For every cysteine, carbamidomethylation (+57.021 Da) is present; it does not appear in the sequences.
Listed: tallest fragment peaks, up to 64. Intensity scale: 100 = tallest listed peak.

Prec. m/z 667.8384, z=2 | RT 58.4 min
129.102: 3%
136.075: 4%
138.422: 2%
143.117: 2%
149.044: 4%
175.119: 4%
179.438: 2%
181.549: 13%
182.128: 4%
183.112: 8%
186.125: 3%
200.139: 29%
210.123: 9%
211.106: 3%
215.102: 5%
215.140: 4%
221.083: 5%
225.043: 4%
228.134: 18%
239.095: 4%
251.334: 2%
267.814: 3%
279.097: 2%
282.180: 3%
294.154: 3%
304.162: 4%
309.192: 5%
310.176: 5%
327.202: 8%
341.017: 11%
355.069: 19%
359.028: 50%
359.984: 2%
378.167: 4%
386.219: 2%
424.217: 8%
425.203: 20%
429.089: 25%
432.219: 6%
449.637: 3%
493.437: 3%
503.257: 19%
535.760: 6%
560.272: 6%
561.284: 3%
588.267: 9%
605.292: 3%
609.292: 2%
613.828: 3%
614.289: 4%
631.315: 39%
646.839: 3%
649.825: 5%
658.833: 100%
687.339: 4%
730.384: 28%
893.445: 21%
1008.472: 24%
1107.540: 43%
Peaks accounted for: y1 +R = 175.119; y2 +E = 304.162; y3 +Q = 432.219; y4 +A = 503.257; y5 +Q = 631.315; y6 +V = 730.384; y7 +Y = 893.445; y8 +D = 1008.472; y9 +V = 1107.540; b2 +QV = 228.134; b3 +V = 327.202; b5 +DY = 605.292; y5-NH3 = 614.289; b2-H2O = 210.123; b2-NH3 = 211.106; b3-H2O = 309.192; b3-NH3 = 310.176; b4-H2O = 424.217; b4-NH3 = 425.203; b5-NH3 = 588.267; b6-NH3 = 687.339; a2 = 200.139; precursor-H2O^2+ = 658.833; int. VD = 215.102; int. DY = 279.097; int. VDY = 378.167; imm. Y = 136.075
ID: QVVDYVQAQER (99%)
PTMs: none; Chemical formula: C57H91N17O20; Calculated monoisotopic mass: 1333.6626 Da; Explained intensity: 67%; Bond coverage: 9 of 10; Source protein: Protein PML (Pml, Q60953); Position in protein: 289-299; Neutral mass: 1333.662 Da; Residues whose order the peaks leave open: Q1-V2

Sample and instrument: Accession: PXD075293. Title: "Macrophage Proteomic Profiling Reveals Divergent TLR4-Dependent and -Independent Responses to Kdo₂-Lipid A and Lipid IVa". This sample is of Mus musculus origin. Sample conditions: strain: immortalized bone-marrow-derived macrophages (iBMDM); material: cells; genotype: wild type; treatment: Pam3CSK4 priming then transfected Kdo2-lipid A (double stimulation); time: 6 h priming then 24 h transfection. Proteins were subjected to digestion with trypsin. Tandem mass spectra were obtained on LTQ Orbitrap Elite by means of HCD fragmentation.